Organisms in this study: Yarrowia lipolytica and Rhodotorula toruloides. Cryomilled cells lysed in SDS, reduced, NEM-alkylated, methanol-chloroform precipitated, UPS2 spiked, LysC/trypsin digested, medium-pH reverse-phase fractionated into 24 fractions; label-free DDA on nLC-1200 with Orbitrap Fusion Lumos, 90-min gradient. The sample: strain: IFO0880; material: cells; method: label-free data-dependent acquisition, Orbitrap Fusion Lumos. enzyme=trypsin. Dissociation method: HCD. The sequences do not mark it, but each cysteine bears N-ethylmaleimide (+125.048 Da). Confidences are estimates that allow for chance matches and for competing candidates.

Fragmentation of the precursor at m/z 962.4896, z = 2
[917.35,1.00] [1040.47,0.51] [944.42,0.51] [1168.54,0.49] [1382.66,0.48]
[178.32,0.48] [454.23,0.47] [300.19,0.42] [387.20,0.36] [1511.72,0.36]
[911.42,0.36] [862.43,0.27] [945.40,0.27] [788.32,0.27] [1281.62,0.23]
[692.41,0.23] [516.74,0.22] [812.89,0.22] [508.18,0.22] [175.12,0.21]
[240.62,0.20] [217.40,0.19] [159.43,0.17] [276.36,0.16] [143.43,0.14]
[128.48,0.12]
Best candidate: SLVIETLQEAHQSTPDR [very high]
Molecular formula: C81H134N24O30
Precursor error: -2.7 ppm
Intensity explained: 46%
Cleavages seen: 10 of 16
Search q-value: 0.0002
Cleavage: one end was not made by the enzyme
Residues the ladder does not order: S1-L2, A10-T14, P15-D16
Annotation: 175.12 y1, 387.20 y3, 911.42 y8, 1040.47 y9, 1168.54 y10, 1281.62 y11, 1382.66 y12, 1511.72 y13, 812.89 y14^2, 862.43 y15^2, 300.19 b3